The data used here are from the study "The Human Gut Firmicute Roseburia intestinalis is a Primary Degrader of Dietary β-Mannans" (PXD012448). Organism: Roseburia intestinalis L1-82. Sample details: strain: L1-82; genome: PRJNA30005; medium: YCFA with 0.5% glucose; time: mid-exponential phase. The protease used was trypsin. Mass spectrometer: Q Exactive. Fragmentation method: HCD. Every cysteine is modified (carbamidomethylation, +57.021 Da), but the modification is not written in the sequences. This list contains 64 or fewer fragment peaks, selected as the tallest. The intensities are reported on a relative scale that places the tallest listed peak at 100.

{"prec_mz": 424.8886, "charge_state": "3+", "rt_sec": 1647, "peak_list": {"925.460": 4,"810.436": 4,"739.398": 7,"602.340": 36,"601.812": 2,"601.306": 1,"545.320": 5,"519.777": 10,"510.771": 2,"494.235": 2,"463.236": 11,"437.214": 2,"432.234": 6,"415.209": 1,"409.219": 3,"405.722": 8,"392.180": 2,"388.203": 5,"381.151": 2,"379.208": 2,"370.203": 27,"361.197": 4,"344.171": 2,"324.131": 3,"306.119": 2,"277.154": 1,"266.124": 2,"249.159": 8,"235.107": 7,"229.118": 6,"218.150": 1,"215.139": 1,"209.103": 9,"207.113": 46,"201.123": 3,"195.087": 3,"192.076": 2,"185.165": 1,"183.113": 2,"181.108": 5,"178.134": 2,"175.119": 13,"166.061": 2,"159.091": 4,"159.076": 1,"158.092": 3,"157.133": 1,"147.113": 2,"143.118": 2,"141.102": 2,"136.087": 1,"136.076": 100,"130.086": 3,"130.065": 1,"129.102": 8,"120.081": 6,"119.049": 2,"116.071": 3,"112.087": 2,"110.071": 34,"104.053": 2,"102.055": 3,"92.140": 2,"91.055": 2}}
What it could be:
1) AYLDAHGIAWR: 99%
Mods: none
Elemental formula: C59H85N17O15
Calculated monoisotopic mass: 1271.6411 Da
Share of listed intensity explained: 85%
Backbone bonds with an ion: 10 of 10
Protein match: 2-hydroxyacid dehydrogenase (RIL182_03863, A0AAQ2UFW5)
Taxon: Roseburia intestinalis
Residues whose order the peaks leave open: none
Marked peaks: 110.07 (imm. H); 112.09 (imm. R-NH3); 136.08 (imm. Y); 158.09 (y1-NH3); 159.09 (imm. W); 175.12 (y1); 181.11 (int(AH-CO)); 195.09 (int(HG)); 201.12 (int(LD-CO)); 207.11 (a2); 209.10 (int(AH)); 229.12 (int(LD)); 235.11 (b2); 249.16 (int(YL-CO)); 266.12 (int(AHG)); 277.15 (int(YL)); 324.13 (int(DAH)); 344.17 (y2-NH3); 361.20 (y2); 370.20 (y6²⁺); 379.21 (int(AHGI)); 381.15 (int(DAHG)); 392.18 (int(YLD)); 405.72 (y7²⁺); 415.21 (y3-NH3); 432.23 (y3); 437.21 (int(LDAH)); 463.24 (y8²⁺); 510.77 (y9-H2O²⁺); 519.78 (y9²⁺); 545.32 (y4); 601.31 (y10²⁺); 601.81 (y10²⁺ isotope); 602.34 (y5); 739.40 (y6); 810.44 (y7); 925.46 (y8)